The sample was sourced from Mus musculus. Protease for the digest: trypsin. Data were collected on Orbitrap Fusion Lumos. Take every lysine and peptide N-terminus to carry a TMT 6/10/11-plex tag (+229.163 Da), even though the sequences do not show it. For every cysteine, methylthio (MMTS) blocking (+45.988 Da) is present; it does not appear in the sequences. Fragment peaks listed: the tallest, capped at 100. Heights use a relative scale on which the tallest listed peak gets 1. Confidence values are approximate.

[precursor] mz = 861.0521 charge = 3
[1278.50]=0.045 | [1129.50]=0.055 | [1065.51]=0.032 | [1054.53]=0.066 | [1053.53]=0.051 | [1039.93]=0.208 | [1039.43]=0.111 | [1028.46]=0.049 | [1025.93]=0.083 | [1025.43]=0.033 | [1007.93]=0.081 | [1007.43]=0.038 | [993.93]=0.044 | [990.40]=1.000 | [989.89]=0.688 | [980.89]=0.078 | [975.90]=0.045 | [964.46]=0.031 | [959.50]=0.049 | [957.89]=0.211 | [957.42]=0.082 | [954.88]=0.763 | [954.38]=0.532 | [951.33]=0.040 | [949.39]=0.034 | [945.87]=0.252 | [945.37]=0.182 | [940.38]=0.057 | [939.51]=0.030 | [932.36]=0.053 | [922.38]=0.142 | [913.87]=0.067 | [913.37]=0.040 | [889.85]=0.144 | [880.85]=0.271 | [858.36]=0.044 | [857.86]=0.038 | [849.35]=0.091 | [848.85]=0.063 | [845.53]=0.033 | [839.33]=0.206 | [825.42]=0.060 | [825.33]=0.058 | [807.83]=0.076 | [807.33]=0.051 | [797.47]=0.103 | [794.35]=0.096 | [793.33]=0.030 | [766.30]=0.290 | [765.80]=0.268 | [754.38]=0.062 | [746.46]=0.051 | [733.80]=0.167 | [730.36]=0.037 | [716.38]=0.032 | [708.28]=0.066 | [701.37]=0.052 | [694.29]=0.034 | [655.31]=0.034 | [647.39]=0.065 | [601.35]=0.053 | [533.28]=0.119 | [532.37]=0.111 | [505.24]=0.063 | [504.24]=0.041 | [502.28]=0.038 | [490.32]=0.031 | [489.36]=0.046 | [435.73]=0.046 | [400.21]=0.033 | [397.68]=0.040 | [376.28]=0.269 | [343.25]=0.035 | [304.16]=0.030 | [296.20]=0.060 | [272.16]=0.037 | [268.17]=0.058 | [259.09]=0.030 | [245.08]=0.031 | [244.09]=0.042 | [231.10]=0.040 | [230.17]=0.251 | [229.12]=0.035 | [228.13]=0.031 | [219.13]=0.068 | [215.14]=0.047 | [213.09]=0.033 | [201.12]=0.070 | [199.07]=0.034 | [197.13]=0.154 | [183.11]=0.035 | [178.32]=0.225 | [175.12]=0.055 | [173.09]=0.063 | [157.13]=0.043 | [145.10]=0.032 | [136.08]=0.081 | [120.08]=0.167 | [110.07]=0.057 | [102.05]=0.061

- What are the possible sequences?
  {"TSDM[Oxidation]GGYATCHDFTEAVITALS": "confident"}

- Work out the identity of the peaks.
  219.13 y2
533.28 b3
794.35 b6
957.42 b7
1028.46 b8
1129.50 b9
1278.50 b10
708.28 b11++
765.80 b12++
839.33 b13++
889.85 b14++
954.38 b15++
989.89 b16++
1039.43 b17++
201.12 y2-H2O
272.16 y3-H2O
730.36 b6-CH4SO
964.46 b8-CH4SO
1065.51 b9-CH4SO
880.85 b14-H2O++
945.37 b15-H2O++
980.89 b16-H2O++
102.05 immonium E
110.07 immonium H
120.08 immonium F
136.08 immonium Y
230.17 intact tag
766.30 b12++ M+1
945.87 b15-H2O++ M+1
954.88 b15++ M+1
990.40 b16++ M+1
1039.93 b17++ M+1